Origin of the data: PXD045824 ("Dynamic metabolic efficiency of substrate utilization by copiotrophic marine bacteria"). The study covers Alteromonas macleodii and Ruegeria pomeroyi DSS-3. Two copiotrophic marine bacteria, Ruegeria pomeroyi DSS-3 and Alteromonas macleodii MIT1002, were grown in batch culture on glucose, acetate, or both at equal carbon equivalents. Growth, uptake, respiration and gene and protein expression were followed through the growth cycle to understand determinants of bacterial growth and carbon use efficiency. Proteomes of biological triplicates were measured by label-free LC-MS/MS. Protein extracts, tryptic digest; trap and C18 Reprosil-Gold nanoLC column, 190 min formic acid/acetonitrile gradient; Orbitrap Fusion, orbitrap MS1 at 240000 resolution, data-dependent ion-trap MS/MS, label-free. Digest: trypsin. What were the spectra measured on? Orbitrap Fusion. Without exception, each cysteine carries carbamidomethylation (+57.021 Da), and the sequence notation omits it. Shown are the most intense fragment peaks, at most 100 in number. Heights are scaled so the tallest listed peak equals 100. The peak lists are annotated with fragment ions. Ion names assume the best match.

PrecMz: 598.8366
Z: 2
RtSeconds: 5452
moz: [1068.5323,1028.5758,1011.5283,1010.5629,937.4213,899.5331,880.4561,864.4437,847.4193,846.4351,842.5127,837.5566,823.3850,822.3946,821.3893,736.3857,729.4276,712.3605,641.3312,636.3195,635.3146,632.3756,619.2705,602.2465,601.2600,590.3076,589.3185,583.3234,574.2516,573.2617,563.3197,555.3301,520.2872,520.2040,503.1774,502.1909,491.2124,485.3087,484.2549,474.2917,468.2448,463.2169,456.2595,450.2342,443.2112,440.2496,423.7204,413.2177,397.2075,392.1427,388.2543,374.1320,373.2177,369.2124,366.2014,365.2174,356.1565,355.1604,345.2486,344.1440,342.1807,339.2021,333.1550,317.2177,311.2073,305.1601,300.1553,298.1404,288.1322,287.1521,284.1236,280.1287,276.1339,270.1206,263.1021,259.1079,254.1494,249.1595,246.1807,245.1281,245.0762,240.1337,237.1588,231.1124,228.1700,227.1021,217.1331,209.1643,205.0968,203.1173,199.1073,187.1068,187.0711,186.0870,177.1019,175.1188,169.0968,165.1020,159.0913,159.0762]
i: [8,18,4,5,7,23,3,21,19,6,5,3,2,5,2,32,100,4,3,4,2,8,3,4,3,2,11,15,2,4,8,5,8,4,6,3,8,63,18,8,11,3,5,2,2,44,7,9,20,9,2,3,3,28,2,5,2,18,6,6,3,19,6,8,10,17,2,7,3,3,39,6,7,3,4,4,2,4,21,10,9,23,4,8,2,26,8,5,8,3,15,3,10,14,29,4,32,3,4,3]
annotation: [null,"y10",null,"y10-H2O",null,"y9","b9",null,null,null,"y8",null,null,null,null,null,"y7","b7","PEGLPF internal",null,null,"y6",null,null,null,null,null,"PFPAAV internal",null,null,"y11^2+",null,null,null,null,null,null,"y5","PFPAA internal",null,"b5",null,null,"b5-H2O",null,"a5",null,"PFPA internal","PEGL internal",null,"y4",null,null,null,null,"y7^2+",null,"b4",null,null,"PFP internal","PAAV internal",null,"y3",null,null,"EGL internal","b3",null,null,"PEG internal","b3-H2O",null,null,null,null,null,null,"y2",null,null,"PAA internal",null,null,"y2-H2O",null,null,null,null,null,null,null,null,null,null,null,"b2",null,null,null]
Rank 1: APEGLPFPAAVK
P(correct): 99%
Other possibilities: n/a
PTMs: none
Matched intensity: 53%
Backbone bonds with an ion: 10 of 11
Source protein: Large ribosomal subunit protein uL3 (rplC, Q5LLU6)
Residues: 212-223
Measured neutral mass: 1195.659 Da
Probable co-eluting peptide: GAGFQFDEVVK, charge 2, m/z 598.80; its peaks: 186.0870 b3, 333.1550 b4, 345.2486 y3, 474.2917 y4, 589.3185 y5, 736.3857 y6, 864.4437 y7, 1068.5323 y9